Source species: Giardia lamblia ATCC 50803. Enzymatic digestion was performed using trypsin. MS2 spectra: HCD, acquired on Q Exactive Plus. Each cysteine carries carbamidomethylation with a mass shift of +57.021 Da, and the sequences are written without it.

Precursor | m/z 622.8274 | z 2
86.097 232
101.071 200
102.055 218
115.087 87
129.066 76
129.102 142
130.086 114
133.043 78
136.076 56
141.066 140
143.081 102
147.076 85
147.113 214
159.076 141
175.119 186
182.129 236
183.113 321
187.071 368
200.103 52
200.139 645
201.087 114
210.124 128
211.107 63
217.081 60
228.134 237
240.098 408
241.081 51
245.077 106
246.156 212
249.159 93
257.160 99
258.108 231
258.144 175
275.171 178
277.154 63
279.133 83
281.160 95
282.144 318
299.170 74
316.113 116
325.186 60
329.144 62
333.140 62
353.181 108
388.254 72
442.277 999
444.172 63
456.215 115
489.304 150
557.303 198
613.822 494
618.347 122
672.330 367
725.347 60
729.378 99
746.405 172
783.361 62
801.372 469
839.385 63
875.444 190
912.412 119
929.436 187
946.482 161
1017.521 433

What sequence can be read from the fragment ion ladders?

The precursor ion (m/z 622.8274, charge 2+) has a neutral mass of 1243.640 Da.

We read the y series from the C-terminus, starting from water plus a proton (19.018):
y1 147.113: +128.095 = K
y2 275.171: +128.058 = Q
y3 388.254: +113.083 = L/I
y4 489.304: +101.050 = T
y5 618.347: +129.043 = E
y6 746.405: +128.058 = Q
y7 875.444: +129.039 = E
y8 946.482: +71.038 = A
y9 1017.521: +71.039 = A
Remainder from the last y ion to MH+: 227.13 = a gap that may be A + R, or L/I + N, or Q + V (this step gives no order)

b ladder, read from the N-terminal end, beginning with a proton (1.007):
b2 228.134: +227.127 = a gap that may be A + R, or L/I + N, or Q + V (this step gives no order)
b3 299.170: +71.036 = A

From these steps alone: {227.127}AAEQETLQK. Mass does not tell L from I, so L stands for either.

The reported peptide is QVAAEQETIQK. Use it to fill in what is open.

QV accounts for the 227.127 gap (calc. 227.127).
Total: 1243.641 Da calculated, 1243.640 Da from the precursor.

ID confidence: 99%
Explained peaks: 86.10: immonium L/I, 101.07: a_1, 102.06: immonium E, 115.09: AA-CO internal, 129.10: y_1-H2O, 130.09: y_1-NH3, 143.08: AA internal, 147.11: y_1, 200.14: a_2, 201.09: AE internal, 210.12: b_2-H2O, 211.11: b_2-NH3, 228.13: b_2, 240.10: EQ-H2O internal, 257.16: y_2-H2O, 258.11: EQ internal, 258.14: y_2-NH3, 275.17: y_2, 281.16: b_3-H2O, 282.14: b_3-NH3, 299.17: b_3, 329.14: AEQ internal, 353.18: b_4-NH3, 388.25: y_3, 489.30: y_4, 613.82: parent-H2O 2+, 618.35: y_5, 729.38: y_6-NH3, 746.41: y_6, 839.39: b_8-H2O, 875.44: y_7, 946.48: y_8, 1017.52: y_9